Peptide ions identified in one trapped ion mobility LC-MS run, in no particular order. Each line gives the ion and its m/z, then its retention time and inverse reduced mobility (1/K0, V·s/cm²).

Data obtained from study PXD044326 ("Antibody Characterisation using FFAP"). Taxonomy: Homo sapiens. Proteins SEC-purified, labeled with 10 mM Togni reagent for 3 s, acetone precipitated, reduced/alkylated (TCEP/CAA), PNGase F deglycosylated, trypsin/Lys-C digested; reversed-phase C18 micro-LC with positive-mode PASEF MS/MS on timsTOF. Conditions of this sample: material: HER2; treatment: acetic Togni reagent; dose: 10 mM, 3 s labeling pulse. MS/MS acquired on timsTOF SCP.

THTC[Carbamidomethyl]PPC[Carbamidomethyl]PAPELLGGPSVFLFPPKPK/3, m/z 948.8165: 42.1 min, 1/K0 1.027
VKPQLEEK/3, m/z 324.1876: 8.4 min, 1/K0 0.708